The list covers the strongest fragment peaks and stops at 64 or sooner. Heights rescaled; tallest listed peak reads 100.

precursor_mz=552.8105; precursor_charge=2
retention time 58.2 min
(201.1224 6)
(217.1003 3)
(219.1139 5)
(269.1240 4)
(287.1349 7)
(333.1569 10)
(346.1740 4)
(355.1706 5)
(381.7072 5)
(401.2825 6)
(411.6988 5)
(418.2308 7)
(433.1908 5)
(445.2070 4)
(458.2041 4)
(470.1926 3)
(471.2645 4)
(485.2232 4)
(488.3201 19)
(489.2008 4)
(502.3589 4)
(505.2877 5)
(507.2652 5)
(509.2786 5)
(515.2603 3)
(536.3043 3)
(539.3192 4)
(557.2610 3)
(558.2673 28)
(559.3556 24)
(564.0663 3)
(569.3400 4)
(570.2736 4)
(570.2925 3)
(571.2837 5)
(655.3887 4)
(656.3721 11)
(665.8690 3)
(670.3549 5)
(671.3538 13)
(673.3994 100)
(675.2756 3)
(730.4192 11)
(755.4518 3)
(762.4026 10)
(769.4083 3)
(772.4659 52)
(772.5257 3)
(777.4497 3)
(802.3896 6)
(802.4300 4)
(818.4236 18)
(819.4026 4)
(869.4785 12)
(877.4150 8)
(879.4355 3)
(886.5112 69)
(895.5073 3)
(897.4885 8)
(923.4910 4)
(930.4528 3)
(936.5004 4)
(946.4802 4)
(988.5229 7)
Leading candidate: AFNVNASLIR
Reliability: almost certain
Lower-ranked matches: none found
PTMs: none; Elemental formula: C49H81N15O14; Calculated mass: 1103.6087 Da; Intensity explained: 54%; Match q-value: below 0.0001; From protein: Transcriptional regulator (BKM63_10570, A0A1J7BTN7); Location: 20-29; Stretches of unproven order: A1-F2, L8-R10
Assigned peaks: internal-SL 201.1224; b2 219.1139; b3 333.1569; y3 401.2825; y4 488.3201; y5 559.3556; y6-H2O 655.3887; y6-NH3 656.3721; y6 673.3994; y7-NH3 755.4518; y7 772.4659; y8-NH3 869.4785; y8 886.5112

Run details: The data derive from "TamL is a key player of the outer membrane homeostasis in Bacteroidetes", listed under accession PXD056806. The sample analysed here came from Flavobacterium johnsoniae. The sample: medium: CYE medium. Digested with trypsin. Mass spectrometer used: timsTOF Pro.